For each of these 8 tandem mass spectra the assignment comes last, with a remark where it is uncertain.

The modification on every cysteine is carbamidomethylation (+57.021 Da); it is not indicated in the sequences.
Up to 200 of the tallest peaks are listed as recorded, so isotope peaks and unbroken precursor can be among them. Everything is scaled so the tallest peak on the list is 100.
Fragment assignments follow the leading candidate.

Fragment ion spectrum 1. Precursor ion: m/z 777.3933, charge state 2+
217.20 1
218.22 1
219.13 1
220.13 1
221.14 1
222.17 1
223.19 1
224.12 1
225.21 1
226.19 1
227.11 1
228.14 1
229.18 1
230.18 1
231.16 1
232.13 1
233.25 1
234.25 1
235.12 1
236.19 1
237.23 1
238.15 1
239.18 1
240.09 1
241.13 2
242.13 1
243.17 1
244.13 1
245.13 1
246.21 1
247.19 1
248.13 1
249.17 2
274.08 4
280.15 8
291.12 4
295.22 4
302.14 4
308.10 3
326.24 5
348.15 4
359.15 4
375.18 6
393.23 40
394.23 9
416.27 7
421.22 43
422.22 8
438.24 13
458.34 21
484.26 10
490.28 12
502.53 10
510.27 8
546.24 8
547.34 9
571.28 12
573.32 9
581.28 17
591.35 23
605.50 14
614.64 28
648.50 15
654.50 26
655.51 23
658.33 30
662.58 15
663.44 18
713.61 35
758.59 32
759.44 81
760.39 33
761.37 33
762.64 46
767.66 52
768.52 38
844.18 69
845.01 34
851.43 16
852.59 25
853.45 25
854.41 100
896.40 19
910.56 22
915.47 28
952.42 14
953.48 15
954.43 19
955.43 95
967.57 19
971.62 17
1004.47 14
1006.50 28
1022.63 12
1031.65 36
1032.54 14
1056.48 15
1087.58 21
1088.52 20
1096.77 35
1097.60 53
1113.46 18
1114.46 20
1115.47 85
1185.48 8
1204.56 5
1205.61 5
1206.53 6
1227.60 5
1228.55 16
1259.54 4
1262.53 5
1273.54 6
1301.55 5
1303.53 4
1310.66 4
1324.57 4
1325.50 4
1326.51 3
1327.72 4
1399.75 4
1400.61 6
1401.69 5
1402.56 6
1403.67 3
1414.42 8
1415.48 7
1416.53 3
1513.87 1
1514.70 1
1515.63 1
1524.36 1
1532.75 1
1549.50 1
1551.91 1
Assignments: 280.15 (y2) | 484.26 (y4) | 571.28 (y5) | 658.33 (y6) | 854.41 (y8) | 955.43 (y9) | 1115.47 (y10) | 1228.55 (y11) | 1327.72 (y12) | 326.24 (b3) | 896.40 (b8) | 1310.66 (y12-NH3) | 308.10 (b3-H2O) | 421.22 (b4-H2O) | 581.28 (b5-H2O) | 422.22 (b4-H2O iso1)
First choice: EPVICTPVSSGFEK(+4) (99%)
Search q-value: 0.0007; From protein: Gem-associated protein 5 (GEMIN5, Q8TEQ6); Organism: Homo sapiens

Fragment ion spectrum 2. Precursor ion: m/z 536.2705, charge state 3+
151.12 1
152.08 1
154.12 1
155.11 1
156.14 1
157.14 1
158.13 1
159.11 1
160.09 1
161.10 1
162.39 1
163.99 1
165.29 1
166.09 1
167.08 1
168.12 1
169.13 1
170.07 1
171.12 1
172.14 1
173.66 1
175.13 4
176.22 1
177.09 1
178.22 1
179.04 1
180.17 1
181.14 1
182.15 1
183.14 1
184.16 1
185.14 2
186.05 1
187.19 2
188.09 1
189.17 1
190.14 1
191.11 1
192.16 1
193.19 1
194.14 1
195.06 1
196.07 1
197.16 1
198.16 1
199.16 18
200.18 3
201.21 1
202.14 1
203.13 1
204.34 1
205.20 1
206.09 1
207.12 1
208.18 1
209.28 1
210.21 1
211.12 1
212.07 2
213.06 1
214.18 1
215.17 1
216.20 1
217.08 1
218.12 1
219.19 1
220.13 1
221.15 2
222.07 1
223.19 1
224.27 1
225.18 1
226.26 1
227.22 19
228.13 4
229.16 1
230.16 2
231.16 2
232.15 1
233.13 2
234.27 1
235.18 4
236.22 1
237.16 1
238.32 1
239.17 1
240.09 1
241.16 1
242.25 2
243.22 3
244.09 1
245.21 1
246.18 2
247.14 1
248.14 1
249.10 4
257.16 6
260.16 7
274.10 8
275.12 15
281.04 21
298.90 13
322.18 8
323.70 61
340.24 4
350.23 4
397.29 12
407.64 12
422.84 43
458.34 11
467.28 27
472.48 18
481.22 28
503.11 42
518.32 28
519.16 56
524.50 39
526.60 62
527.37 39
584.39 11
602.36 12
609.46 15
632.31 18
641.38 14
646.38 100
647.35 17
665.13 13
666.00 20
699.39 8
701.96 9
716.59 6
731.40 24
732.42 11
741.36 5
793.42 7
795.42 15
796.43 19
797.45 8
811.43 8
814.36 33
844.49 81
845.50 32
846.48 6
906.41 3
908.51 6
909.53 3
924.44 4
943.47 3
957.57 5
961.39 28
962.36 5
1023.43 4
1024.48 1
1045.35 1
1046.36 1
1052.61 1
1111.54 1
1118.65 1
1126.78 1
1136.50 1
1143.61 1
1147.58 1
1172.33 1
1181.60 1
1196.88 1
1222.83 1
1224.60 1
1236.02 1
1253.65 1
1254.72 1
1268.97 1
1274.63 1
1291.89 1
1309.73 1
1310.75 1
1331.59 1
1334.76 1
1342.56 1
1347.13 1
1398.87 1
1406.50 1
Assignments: nothing assigned
First choice: not identified

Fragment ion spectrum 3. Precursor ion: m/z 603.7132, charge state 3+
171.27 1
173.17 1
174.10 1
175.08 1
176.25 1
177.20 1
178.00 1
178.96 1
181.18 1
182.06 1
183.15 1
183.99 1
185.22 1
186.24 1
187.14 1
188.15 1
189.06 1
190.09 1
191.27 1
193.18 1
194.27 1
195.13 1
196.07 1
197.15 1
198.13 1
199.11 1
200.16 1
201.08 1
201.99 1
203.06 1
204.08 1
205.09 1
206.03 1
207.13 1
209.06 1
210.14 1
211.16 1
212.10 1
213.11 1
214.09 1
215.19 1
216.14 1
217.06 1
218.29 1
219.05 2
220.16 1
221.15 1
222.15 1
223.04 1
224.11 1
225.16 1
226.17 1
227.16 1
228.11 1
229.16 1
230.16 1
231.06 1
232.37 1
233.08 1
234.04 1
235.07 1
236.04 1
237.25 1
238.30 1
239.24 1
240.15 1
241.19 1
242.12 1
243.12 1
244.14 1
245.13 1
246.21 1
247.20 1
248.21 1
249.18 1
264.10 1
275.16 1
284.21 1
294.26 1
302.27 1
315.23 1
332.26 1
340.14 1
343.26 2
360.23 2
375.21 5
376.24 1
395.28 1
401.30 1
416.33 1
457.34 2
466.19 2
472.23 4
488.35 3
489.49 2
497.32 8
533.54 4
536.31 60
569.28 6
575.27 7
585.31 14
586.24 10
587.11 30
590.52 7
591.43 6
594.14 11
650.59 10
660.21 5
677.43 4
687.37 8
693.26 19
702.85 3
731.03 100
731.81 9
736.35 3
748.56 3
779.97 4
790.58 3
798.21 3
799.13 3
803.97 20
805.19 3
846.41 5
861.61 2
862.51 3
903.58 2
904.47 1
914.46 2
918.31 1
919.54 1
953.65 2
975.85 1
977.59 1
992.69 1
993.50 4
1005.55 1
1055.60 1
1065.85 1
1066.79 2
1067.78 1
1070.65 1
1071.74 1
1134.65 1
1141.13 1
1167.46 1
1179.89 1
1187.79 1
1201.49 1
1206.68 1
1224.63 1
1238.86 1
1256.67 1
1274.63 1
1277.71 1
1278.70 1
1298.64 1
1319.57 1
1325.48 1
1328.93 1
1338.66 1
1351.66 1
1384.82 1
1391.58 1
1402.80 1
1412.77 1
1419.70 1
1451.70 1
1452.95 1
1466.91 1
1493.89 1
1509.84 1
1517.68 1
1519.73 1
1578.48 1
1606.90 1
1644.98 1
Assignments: nothing assigned
First choice: unidentified

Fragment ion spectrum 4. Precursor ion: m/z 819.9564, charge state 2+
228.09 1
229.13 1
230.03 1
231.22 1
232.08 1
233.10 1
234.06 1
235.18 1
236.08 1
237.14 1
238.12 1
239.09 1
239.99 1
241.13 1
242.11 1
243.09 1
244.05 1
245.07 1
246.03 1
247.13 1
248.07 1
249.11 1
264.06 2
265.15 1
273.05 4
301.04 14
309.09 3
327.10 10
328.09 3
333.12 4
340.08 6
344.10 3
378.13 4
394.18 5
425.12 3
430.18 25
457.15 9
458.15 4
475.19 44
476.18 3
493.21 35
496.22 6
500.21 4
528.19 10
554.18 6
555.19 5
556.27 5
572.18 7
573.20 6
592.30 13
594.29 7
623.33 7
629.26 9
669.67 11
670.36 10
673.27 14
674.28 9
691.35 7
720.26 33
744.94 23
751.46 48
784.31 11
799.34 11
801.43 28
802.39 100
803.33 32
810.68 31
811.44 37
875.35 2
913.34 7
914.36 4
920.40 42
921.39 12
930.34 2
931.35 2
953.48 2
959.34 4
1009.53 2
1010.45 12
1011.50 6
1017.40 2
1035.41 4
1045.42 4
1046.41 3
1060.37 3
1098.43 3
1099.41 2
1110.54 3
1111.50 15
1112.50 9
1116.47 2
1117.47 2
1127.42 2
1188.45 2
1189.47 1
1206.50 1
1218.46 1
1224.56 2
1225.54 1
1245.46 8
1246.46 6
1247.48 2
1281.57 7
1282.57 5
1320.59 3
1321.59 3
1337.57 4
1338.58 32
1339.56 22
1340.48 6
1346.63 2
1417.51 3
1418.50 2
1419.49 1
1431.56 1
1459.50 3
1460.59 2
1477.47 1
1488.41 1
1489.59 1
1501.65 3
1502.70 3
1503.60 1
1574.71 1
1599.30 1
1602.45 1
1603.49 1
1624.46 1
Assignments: 394.18 (y4) | 594.29 (y6) | 953.48 (y9) | 1010.45 (y10) | 1111.50 (y11) | 556.27 (y11²⁺) | 1224.56 (y12) | 1281.57 (y13) | 1338.58 (y14) | 669.67 (y14²⁺) | 1501.65 (y15) | 751.46 (y15²⁺) | 301.04 (b2) | 528.19 (b5) | 629.26 (b6) | 799.34 (b8) | 913.34 (b9) | 457.15 (b9²⁺) | 1045.42 (b10) | 1116.47 (b11) | 1245.46 (b12) | 1417.51 (b14) | 744.94 (b15²⁺) | 1320.59 (y14-H2O) | 1321.59 (y14-NH3) | 340.08 (b3-H2O) | 1098.43 (b11-H2O) | 273.05 (a2) | 500.21 (a5) | 810.68 (p-H2O²⁺) | 914.36 (b9 iso1) | 1011.50 (y10 iso1) | 1046.41 (b10 iso1) | 1112.50 (y11 iso1) | 1225.54 (y12 iso1) | 1246.46 (b12 iso1) | 1282.57 (y13 iso1) | 1339.56 (y14 iso1) | 1418.50 (b14 iso1) | 1502.70 (y15 iso1)
First choice: HYGGLTGLNK(+4)AETAAK(+4) (99%)
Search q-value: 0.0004

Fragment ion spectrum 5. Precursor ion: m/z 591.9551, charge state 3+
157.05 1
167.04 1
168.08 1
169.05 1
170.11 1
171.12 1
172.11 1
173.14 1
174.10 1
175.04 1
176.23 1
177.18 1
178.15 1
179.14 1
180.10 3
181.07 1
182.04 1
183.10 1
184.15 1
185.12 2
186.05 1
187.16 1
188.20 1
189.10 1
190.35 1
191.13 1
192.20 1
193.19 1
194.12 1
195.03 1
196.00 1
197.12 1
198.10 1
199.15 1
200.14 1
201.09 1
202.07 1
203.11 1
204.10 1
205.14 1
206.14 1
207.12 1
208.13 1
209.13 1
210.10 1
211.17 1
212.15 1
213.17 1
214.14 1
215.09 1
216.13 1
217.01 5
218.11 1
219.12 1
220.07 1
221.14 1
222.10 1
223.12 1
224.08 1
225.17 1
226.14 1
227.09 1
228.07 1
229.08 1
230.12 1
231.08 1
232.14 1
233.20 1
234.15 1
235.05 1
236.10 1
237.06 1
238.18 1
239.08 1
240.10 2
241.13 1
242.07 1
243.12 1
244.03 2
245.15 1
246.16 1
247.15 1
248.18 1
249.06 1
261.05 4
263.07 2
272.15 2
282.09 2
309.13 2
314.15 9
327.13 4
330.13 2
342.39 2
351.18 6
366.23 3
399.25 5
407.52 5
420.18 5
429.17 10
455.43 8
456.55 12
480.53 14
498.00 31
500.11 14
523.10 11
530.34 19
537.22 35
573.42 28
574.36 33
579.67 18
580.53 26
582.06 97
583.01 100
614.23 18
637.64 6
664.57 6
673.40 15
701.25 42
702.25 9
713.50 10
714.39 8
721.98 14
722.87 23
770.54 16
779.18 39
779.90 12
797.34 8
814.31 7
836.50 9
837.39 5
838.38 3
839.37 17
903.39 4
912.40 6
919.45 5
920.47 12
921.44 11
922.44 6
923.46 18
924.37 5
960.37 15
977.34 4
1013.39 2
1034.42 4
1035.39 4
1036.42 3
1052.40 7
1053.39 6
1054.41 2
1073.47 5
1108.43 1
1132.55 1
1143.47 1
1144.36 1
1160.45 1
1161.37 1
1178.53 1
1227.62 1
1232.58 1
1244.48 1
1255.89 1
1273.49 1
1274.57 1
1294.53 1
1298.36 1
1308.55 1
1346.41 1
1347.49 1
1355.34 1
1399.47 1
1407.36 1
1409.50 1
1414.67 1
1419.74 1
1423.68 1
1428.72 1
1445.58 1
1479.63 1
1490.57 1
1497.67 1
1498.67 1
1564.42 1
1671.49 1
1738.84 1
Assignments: 314.15 (y2) | 429.17 (y3) | 500.11 (y4) | 614.23 (y5) | 701.25 (y6) | 351.18 (y6²⁺) | 814.31 (y7) | 407.52 (y7²⁺) | 977.34 (y8) | 722.87 (y12²⁺) | 779.18 (y13²⁺) | 217.01 (b2) | 330.13 (b3) | 797.34 (b7) | 960.37 (b8) | 1073.47 (b9) | 537.22 (b9²⁺) | 580.53 (b10²⁺) | 637.64 (b11²⁺) | 673.40 (b12²⁺) | 770.54 (y13-H2O²⁺) | 721.98 (b13-H2O²⁺) | 480.53 (b8²⁺ or y8-H2O²⁺) | 702.25 (y6 iso1)
First choice: TDIAR(+10)TEYLSNADER(+10) (99%)
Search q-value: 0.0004; From protein: Cytoplasmic dynein 1 heavy chain 1 (DYNC1H1, Q14204); Organism: Homo sapiens

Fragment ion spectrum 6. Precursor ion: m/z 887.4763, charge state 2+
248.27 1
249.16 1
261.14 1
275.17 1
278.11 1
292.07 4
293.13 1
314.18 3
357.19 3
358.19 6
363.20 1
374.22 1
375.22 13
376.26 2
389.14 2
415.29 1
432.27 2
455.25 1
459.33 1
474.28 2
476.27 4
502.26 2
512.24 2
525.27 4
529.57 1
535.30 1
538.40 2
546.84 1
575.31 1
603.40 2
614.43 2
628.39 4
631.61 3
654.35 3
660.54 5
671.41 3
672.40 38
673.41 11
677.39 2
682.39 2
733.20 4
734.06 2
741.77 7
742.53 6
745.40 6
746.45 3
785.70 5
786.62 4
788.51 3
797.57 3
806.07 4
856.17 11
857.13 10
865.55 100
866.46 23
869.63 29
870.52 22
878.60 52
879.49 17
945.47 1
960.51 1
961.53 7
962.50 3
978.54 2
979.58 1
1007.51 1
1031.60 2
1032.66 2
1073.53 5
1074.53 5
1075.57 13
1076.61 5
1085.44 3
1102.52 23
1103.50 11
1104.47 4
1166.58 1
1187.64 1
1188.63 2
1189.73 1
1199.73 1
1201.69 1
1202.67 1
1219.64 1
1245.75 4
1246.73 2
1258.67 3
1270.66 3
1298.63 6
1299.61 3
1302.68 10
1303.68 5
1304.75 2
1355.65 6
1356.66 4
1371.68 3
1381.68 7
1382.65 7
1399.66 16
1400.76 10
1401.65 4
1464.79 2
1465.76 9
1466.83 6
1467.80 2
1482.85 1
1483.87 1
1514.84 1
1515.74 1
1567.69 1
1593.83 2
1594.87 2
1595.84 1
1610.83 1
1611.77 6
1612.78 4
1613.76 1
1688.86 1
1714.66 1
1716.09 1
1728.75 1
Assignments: 375.22 (y3) | 476.27 (y4) | 672.40 (y6) | 660.54 (y13²⁺) | 806.07 (y15²⁺) | 292.07 (b2) | 512.24 (b4) | 1102.52 (b10) | 1298.63 (b12) | 1399.66 (b13) | 357.19 (y3-H2O) | 358.19 (y3-NH3) | 961.53 (y9-NH3) | 1075.57 (y10-NH3) | 1188.63 (y11-NH3) | 1245.75 (y12-NH3) | 1302.68 (y13-NH3) | 1465.76 (y14-NH3) | 865.55 (b8-H2O) | 1085.44 (b10-NH3) | 1381.68 (b13-H2O) | 1382.65 (b13-NH3) | 1270.66 (a12) | 1371.68 (a13) | 878.60 (p-H2O²⁺) | 376.26 (y3 iso1) | 673.41 (y6 iso1) | 866.46 (b8-H2O iso1) | 962.50 (y9-NH3 iso1) | 1076.61 (y10-NH3 iso1) | 1103.50 (b10 iso1) | 1189.73 (y11-NH3 iso1) | 1246.73 (y12-NH3 iso1) | 1299.61 (b12 iso1) | 1303.68 (y13-NH3 iso1) | 1400.76 (b13 iso1) | 1466.83 (y14-NH3 iso1)
First choice: YQYGGLNSGR(+6)PVTPPR(+6) (99%)
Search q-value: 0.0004; From protein: Serine/threonine-protein phosphatase PP1-beta catalytic subunit (PPP1CB, P62140); Organism: Homo sapiens

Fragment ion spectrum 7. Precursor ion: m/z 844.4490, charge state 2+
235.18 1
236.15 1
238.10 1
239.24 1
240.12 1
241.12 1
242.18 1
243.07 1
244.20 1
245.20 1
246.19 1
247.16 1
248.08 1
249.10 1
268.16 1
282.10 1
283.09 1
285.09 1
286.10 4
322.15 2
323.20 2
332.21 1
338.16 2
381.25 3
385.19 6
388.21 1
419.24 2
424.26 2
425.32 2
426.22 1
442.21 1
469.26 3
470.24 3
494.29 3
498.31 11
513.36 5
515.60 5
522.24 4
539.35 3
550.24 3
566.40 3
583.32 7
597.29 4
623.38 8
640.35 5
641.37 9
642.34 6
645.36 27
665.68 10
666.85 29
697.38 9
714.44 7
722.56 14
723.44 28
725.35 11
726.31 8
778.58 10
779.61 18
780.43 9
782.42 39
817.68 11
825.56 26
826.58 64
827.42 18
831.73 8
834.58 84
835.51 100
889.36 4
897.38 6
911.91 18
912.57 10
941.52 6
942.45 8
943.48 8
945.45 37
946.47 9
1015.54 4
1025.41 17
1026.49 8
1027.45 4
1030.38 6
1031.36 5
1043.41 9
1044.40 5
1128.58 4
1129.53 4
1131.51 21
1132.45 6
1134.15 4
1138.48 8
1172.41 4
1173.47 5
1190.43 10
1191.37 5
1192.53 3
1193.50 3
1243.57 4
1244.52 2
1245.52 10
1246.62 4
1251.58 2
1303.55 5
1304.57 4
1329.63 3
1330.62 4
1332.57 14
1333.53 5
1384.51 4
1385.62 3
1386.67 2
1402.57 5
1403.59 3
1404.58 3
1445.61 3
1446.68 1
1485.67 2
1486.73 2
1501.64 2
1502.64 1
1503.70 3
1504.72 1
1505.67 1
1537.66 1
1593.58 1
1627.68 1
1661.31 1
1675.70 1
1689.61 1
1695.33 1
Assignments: 286.10 (y2) | 385.19 (y3) | 498.31 (y4) | 645.36 (y5) | 782.42 (y6) | 945.45 (y7) | 1131.51 (y8) | 566.40 (y8²⁺) | 1245.52 (y9) | 623.38 (y9²⁺) | 1332.57 (y10) | 666.85 (y10²⁺) | 1445.61 (y11) | 723.44 (y11²⁺) | 1043.41 (b8) | 1190.43 (b9) | 1303.55 (b10) | 1402.57 (b11) | 1503.70 (b12) | 338.16 (b3-H2O) | 539.35 (b5-H2O) | 725.35 (b6-H2O) | 889.36 (b7-NH3) | 1025.41 (b8-H2O) | 1172.41 (b9-H2O) | 1173.47 (b9-NH3) | 835.51 (p-H2O²⁺) | 946.47 (y7 iso1) | 1026.49 (b8-H2O iso1) | 1044.40 (b8 iso1) | 1132.45 (y8 iso1) | 1191.37 (b9 iso1) | 1246.62 (y9 iso1) | 1304.57 (b10 iso1) | 1333.53 (y10 iso1) | 1403.59 (b11 iso1) | 1446.68 (y11 iso1) | 1504.72 (b12 iso1)
First choice: ELLSNWYHFLVTR(+10) (99%)
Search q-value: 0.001; From protein: Nuclear pore complex protein Nup85 (NUP85, Q9BW27); Organism: Homo sapiens

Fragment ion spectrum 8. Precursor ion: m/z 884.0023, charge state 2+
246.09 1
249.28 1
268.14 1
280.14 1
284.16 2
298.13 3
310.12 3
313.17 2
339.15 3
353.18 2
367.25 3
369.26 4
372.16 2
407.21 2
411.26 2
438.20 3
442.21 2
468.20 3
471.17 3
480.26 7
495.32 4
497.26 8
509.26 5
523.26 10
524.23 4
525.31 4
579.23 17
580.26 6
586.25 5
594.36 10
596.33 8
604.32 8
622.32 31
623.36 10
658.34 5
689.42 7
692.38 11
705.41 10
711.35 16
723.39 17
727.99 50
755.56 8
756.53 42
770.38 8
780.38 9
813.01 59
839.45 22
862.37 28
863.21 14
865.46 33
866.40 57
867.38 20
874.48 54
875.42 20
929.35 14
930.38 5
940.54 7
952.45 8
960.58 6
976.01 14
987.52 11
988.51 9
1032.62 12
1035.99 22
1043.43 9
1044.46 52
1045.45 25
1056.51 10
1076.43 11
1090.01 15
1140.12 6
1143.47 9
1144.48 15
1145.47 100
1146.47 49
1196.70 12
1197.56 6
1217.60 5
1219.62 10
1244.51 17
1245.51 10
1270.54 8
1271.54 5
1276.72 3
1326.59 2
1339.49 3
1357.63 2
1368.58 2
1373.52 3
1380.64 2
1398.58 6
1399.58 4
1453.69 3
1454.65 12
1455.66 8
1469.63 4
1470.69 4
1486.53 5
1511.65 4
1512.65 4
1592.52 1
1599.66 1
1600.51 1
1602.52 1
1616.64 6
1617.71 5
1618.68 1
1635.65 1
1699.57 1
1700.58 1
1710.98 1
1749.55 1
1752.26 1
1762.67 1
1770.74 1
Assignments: 298.13 (y2) | 369.26 (y3) | 497.26 (y4) | 596.33 (y5) | 711.35 (y6) | 874.48 (y7) | 987.52 (y8) | 1044.46 (y9) | 1145.47 (y10) | 1244.51 (y11) | 1454.65 (y13) | 727.99 (y13²⁺) | 1511.65 (y14) | 756.53 (y14²⁺) | 813.01 (y15²⁺) | 313.17 (b4) | 523.26 (b6) | 622.32 (b7) | 723.39 (b8) | 780.38 (b9) | 1056.51 (b11) | 1270.54 (b13) | 1398.58 (b14) | 1469.63 (b15) | 280.14 (y2-H2O) | 480.26 (y4-NH3) | 579.23 (y5-NH3) | 839.45 (y16-H2O²⁺) | 604.32 (b7-H2O) | 705.41 (b8-H2O) | 495.32 (a6) | 594.36 (a7) | 865.46 (a10) | 524.23 (b6 iso1) | 580.26 (y5-NH3 iso1) | 623.36 (b7 iso1) | 875.42 (y7 iso1) | 1045.45 (y9 iso1) | 1146.47 (y10 iso1) | 1245.51 (y11 iso1) | 1271.54 (b13 iso1) | 1399.58 (b14 iso1) | 1455.66 (y13 iso1) | 1470.69 (b15 iso1) | 1512.65 (y14 iso1)
First choice: AALGPLVTGLYDVQAFK(+4) (99%)
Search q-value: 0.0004; From protein: Uridine 5'-monophosphate synthase (UMPS, P11172); Organism: Homo sapiens

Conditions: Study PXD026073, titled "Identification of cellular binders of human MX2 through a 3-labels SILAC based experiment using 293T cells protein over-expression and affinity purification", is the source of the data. Species: Homo sapiens. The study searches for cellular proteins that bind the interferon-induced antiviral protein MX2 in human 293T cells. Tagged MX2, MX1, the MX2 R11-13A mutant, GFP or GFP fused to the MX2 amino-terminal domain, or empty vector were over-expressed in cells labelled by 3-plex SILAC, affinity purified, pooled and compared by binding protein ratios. SILAC-labelled 293T cells transfected with tagged constructs; streptavidin affinity purification; pooled samples on SDS-PAGE, in-gel trypsin digestion; nanoLC C18 reversed phase, Orbitrap Velos Pro, data-dependent Top20 CID. The protein sample was treated with trypsin for digestion. These spectra were measured on LTQ Orbitrap Velos. MS2 resolution: low (0.5 m/z tolerance).